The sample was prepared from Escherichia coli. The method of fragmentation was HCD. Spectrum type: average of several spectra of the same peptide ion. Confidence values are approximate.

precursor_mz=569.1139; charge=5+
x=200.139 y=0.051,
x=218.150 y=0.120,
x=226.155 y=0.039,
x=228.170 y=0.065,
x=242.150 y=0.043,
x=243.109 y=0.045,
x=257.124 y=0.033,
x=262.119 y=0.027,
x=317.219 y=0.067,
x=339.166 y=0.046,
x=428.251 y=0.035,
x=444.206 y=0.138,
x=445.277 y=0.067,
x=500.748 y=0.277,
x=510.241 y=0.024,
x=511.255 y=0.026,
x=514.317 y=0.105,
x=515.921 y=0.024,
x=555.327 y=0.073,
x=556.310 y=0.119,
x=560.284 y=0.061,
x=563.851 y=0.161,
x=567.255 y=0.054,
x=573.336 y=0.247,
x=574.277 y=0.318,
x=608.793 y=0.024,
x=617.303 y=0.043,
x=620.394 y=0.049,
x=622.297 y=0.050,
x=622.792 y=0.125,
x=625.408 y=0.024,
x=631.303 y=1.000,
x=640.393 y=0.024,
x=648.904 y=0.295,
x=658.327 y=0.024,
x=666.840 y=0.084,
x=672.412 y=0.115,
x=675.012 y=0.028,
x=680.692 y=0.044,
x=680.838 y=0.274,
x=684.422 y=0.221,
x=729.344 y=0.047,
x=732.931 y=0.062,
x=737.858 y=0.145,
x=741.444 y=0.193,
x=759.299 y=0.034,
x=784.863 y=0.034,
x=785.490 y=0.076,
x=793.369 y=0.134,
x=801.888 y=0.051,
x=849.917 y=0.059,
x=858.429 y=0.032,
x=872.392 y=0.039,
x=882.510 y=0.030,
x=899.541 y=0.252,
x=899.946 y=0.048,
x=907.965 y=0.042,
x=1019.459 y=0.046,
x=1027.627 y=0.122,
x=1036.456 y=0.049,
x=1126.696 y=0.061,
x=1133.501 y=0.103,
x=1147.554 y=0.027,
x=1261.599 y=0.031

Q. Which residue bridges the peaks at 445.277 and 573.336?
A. The gap equals 128.059 and corresponds to glutamine (Q), which has a residue mass of 128.059.

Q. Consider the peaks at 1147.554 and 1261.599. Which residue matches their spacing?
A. The observed gap, 114.045, agrees with the residue mass of asparagine (N), 114.043.

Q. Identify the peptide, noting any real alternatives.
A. KPGMDRSDLFNVNAGIVKNLVQQVAK
Reliability: 99%

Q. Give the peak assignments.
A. [(631.303, "b11^2"), (574.277, "b10^2"), (648.904, "y12^2"), (500.748, "b9^2"), (680.838, "b12^2"), (573.336, "y5"), (684.422, "y13^2"), (741.444, "y14^2"), (563.851, "y10^2"), (737.858, "b13^2"), (444.206, "b8^2"), (793.369, "b15-NH3^2"), (622.792, "b11-NH3^2"), (1027.627, "y9"), (218.150, "y2"), (556.310, "y5-NH3"), (514.317, "y9^2"), (785.490, "y7"), (445.277, "y4"), (317.219, "y3"), (228.170, "int VK"), (732.931, "y14-NH3^2"), (1126.696, "y10"), (849.917, "b16-NH3^2"), (801.888, "b15^2"), (200.139, "y2-H2O"), (622.297, "b11-H2O^2"), (620.394, "y11^2"), (729.344, "b13-NH3^2"), (243.109, "int NAG"), (242.150, "int AGI"), (907.965, "b17^2"), (226.155, "b2"), (428.251, "y4-NH3"), (257.124, "int QQ"), (858.429, "b16^2"), (1261.599, "b11"), (882.510, "y8-NH3"), (262.119, "int FN"), (1147.554, "b10"), (640.393, "y12-NH3^2"), (515.921, "b14^3")]